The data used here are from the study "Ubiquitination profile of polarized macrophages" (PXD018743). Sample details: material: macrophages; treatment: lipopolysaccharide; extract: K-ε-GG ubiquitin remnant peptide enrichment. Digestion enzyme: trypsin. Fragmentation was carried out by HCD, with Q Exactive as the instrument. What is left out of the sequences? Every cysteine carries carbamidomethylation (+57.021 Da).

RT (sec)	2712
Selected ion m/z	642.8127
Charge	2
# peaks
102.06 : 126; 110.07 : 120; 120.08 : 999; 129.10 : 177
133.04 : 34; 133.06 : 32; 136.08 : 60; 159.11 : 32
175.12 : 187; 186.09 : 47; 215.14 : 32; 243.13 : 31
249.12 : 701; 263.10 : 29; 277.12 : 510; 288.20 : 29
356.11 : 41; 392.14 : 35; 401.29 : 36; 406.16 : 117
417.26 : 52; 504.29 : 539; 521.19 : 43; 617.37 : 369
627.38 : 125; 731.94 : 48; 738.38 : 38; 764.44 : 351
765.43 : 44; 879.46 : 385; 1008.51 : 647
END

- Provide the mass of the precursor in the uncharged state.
  With 1.00728 as the proton mass, (m/z − 1.00728) × 2 = 1283.611 Da.

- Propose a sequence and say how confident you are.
  FEEDFISK[+114.0429]R
Probability: 0.99

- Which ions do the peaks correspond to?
  102.06 -> imm(E), 120.08 -> imm(F), 175.12 -> y1, 249.12 -> a2, 263.10 -> internal DF, 277.12 -> b2, 406.16 -> b3, 417.26 -> y2, 504.29 -> y3, 521.19 -> b4, 617.37 -> y4, 764.44 -> y5, 879.46 -> y6, 1008.51 -> y7

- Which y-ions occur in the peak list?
  y1, y2, y3, y4, y5, y6 and y7.

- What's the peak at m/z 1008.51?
  The m/z 1008.51 peak is y7, meaning the last 7 residues (EDFISKR), charge 1+.

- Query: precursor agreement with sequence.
  The mass error is -2.9 ppm, as the calculated m/z is 642.8146.

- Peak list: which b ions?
  b2, b3 and b4.